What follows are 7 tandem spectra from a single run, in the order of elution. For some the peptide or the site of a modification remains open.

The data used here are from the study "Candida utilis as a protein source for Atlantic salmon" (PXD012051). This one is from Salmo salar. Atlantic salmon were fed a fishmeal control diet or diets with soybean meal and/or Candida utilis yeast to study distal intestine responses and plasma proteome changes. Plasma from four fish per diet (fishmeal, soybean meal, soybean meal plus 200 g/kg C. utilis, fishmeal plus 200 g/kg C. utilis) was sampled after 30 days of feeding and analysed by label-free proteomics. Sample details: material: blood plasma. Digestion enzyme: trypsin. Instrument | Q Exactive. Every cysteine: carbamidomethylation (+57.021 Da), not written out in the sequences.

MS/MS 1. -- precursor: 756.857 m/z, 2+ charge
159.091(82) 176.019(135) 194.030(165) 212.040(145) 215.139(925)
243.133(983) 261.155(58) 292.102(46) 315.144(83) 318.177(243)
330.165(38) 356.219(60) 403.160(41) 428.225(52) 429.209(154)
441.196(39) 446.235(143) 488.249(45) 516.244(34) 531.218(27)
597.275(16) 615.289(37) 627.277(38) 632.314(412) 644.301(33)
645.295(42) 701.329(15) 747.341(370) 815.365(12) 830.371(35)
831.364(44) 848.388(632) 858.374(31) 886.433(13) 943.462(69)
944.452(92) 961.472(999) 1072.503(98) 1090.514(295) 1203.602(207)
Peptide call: unknown

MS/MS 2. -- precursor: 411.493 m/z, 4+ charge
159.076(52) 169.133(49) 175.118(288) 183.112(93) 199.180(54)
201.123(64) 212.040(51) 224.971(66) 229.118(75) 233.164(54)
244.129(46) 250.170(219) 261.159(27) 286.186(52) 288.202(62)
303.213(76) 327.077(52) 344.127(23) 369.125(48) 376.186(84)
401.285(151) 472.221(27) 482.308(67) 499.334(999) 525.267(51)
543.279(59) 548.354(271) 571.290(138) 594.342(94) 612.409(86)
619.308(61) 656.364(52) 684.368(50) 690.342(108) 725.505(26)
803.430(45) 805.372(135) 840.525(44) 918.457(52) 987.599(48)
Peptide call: LDADKIFDLLPVK(+27.99)K [0.90]
Elemental formula: C77H127N17O22
Monoisotopic mass: 1641.9342 Da
Cleavages seen: 7 of 13
Fragment assignments: a2 at 201.12; b2 at 229.12; y4^2+ at 250.17; b5-H2O at 525.27; b5 at 543.28; y5 at 612.41; b6 at 656.36; y6 at 725.51; b7 at 803.43; y7 at 840.53; b8 at 918.46; y8 at 987.60

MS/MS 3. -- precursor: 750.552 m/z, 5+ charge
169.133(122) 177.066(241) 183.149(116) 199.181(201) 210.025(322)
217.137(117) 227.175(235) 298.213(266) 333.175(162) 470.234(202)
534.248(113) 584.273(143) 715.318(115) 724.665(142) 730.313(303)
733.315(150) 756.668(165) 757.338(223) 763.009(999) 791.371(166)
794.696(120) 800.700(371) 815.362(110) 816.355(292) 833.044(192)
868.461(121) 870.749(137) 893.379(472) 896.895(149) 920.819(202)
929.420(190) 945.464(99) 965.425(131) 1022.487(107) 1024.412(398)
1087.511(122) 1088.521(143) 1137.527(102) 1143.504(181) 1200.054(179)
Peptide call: CLRPCEIHTFDAEYHLQDLPLIMYMEHGEK picked at isotope +3 [0.99]
Elemental formula: C165H249N43O49S4
Monoisotopic mass: 3744.7197 Da
Cleavages seen: 15 of 29
Fragment assignments: y3 at 333.18; y4 at 470.23; b9^2+ at 584.27; b11^2+ at 715.32; y6 at 730.31; b13^2+ at 815.36; b6 at 816.36; y7 at 893.38; b14^2+ at 896.90; b7 at 929.42; b15^2+ at 965.43; y8 at 1024.41; y9 at 1137.53; b18^2+ at 1143.50; b19^2+ at 1200.05

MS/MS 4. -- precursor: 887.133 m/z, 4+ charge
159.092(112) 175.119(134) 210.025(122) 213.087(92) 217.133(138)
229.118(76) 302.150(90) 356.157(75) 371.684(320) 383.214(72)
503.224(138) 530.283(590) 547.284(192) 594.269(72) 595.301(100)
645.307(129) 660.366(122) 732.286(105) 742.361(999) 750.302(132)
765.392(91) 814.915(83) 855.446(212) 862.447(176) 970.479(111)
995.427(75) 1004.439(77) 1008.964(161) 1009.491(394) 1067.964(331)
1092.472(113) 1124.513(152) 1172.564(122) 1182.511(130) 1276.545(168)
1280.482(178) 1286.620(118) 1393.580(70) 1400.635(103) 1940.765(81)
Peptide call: TGGTGFGGDPFGMDLGAFMRENDEDDIPDFHAR picked at isotope +1 [0.40] / TGGTGFGGDPFGMDLGAFMREN(+0.98)DEDDIPDFHAR [0.10] / another sequence or form [0.50]
The 1 Da shift has two readings: isotope or deamidation.
Fragment assignments, taking the likeliest candidate: y1 at 175.12; int(DP) at 213.09; int(DL) at 229.12; int(PFG) at 302.15; b5-H2O at 356.16; y6^2+ at 371.68; y3 at 383.21; b6-H2O at 503.22; y4 at 530.28; y5 at 645.31; b9-H2O at 732.29; y6 at 742.36; b9 at 750.30; y7 at 855.45; y8 at 970.48; y16-NH3^2+ at 995.43; y18^2+ at 1067.96; y19^2+ at 1124.51; b27-NH3^2+ at 1393.58

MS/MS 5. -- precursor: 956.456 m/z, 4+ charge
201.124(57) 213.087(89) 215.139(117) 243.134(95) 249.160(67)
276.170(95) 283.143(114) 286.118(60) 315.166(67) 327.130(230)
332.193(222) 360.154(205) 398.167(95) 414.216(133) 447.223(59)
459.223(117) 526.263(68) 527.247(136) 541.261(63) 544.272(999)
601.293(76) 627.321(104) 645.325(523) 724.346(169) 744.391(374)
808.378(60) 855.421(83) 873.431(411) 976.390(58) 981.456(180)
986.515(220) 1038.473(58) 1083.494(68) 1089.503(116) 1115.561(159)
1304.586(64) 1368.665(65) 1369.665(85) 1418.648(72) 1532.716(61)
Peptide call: YFKPGMPFDVSVYITNPDNSP(+15.99)ASGVEIDVTPDNAK with a sodium ion in place of a proton (+21.982 Da); the site is not settled [0.20] / YFKPGMPFDVSVYITNP(+15.99)DNSPASGVEIDVTPDNAK + a sodium ion in place of a proton (+21.982 Da) (site open) [0.20] / another sequence or form [0.60]
The doubt is over which residue is modified.
Fragment assignments, taking the likeliest candidate: y2-NH3 at 201.12; int(PD) at 213.09; int(IT) at 215.14; int(FK) at 276.17; a2 at 283.14; y3-NH3 at 315.17; int(NPD) at 327.13; y3 at 332.19; int(PFD) at 360.15; int(PDNA) at 398.17; int(KPGM) at 414.22; y4 at 447.22; int(PFDV) at 459.22; y5-H2O at 526.26; y5-NH3 at 527.25; y5 at 544.27; y6-H2O at 627.32; y6 at 645.33; b6 at 724.35; y7 at 744.39; b15^2+ at 873.43; b9 at 1083.49; b12 at 1368.67; b12 isotope at 1369.67; y15-H2O at 1532.72

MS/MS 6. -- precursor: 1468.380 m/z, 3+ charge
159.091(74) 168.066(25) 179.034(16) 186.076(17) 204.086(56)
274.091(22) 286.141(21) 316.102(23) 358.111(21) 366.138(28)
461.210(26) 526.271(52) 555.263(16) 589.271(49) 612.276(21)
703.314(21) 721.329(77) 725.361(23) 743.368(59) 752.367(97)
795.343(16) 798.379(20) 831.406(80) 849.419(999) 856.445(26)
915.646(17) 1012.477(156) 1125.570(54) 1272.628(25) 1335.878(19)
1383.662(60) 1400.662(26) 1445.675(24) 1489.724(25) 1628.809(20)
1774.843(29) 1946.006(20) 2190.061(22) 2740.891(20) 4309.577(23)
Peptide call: DGIWTGLITCLKPCTVDEQLMNTQN(+0.98)IQFLYPPEHQNK [0.70] / DGIWTGLITCLKPCTVDEQLMNTQNIQFLYPPEHQNK picked at isotope +1 [0.05] / DGIWTGLITCLKPCTVDEQLMN(+0.98)TQNIQFLYPPEHQNK [0.05] / another sequence or form [0.20]
The 1 Da shift has two readings: isotope or deamidation.
Fragment assignments, taking the likeliest candidate: imm W at 159.09; b3 at 286.14; int(PPEH) at 461.21; y4 at 526.27; b5-H2O at 555.26; int(PPEHQ) at 589.27; b6-H2O at 612.28; int(PPEHQN) at 703.31; b7-H2O at 725.36; b7 at 743.37; y6 at 752.37; y7-H2O at 831.41; y7 at 849.42; b8 at 856.45; y8 at 1012.48; y9 at 1125.57; y10 at 1272.63; y11-NH3 at 1383.66; b25^2+ at 1445.68; y13 at 1628.81

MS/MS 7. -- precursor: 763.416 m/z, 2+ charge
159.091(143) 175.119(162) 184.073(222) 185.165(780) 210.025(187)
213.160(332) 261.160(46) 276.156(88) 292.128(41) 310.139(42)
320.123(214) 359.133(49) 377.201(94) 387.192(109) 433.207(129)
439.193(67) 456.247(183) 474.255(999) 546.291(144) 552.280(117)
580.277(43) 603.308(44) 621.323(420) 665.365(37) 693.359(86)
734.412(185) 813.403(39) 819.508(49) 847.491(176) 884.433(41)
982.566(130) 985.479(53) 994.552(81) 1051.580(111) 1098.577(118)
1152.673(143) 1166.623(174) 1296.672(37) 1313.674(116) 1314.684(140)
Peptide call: IVFN(+0.98)GFLLFPTEK [0.99]
Elemental formula: C76H112N14O19
Monoisotopic mass: 1524.8228 Da
Cleavages seen: 9 of 12
Fragment assignments: a2 at 185.17; b2 at 213.16; int(FL) at 261.16; y2 at 276.16; int(FN(+0.98)G) at 320.12; y3 at 377.20; int(N(+0.98)GFL) at 433.21; y4-H2O at 456.25; y4 at 474.26; y5-H2O at 603.31; y5 at 621.32; y6 at 734.41; y7 at 847.49; y8 at 994.55; y9 at 1051.58; y11 at 1313.67; y11 isotope at 1314.68